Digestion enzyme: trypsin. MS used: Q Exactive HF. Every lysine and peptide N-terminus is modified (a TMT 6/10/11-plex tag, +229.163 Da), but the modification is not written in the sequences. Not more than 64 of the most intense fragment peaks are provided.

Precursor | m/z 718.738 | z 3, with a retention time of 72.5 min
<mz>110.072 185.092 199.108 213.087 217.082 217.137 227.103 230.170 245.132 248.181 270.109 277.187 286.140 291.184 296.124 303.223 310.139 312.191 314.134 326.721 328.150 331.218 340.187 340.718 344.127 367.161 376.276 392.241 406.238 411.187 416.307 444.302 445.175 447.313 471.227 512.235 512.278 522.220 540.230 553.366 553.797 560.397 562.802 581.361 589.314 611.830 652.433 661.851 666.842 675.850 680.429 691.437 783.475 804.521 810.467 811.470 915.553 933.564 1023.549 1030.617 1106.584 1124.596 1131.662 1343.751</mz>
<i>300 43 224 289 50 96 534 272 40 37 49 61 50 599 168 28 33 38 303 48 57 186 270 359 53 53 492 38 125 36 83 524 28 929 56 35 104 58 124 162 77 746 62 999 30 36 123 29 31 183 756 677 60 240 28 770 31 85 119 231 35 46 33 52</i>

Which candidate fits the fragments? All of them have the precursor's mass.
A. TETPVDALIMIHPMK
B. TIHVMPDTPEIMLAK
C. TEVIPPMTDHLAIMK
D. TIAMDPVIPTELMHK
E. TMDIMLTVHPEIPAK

B - TIHVMPDTPEIMLAK. b and y ion matches: 2 for A, 22 for B, 5 for C, 3 for D and 3 for E.

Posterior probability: 99%
Identified fragments:
110.072,immonium H
185.092,PD-CO internal
199.108,TP internal
213.087,PD internal
217.082,DT internal
217.137,IM-CO internal
227.103,PE internal
230.170,whole tag
245.132,IM internal
291.184,b3 2+
296.124,PDT-H2O internal
303.223,a1
310.139,TPE-H2O internal
314.134,PDT internal
328.150,TPE internal
331.218,b1
340.187,PEI internal
340.718,b4 2+
344.127,MPD internal
376.276,y1
406.238,b5 2+
411.187,PDTP internal
416.307,a2
444.302,b2
445.175,MPDT internal
447.313,y2
471.227,PEIM internal
512.278,b7 2+
540.230,PDTPE internal
553.366,a3
553.797,b8-H2O 2+
560.397,y3
562.802,b8 2+
581.361,b3
652.433,a4
666.842,b10-H2O 2+
675.850,b10 2+
680.429,b4
691.437,y4
783.475,a5
804.521,y5
811.470,b5
915.553,y6-H2O
933.564,y6
1023.549,b7
1030.617,y7
1106.584,b8-H2O
1124.596,b8
1131.662,y8
1343.751,y10